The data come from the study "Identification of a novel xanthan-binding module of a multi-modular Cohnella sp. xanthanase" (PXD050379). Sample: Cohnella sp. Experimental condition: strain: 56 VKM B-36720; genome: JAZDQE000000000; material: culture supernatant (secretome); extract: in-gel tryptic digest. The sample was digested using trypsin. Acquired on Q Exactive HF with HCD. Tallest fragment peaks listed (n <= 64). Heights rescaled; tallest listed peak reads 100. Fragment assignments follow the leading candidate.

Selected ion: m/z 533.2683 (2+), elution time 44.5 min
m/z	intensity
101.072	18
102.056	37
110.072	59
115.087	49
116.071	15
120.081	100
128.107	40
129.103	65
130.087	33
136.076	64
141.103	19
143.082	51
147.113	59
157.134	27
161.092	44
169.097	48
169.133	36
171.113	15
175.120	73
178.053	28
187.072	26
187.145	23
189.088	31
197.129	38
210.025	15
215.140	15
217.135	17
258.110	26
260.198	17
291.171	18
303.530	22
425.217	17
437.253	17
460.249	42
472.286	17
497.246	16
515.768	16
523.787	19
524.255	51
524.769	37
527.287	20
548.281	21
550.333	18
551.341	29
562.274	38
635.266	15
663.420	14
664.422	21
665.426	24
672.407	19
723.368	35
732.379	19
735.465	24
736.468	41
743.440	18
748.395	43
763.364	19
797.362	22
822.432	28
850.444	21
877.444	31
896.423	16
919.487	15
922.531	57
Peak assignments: 147.113 y1, 260.198 y2, 877.444 y7, 189.088 b2, 129.103 y1-18, 130.087 y1-17, 258.110 b3-18, 161.092 a2, 524.255 parent-18^2, 120.081 imm(F), 136.076 imm(Y)
Candidate peptides:
#1 TSSGFYYIK, strong, 90%
Monoisotopic mass: 1064.5179 Da | Cleavages seen: 3 of 8 | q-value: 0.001 | From protein: Methyl-accepting chemotaxis protein (KB449_19630, A0ABT6TK28)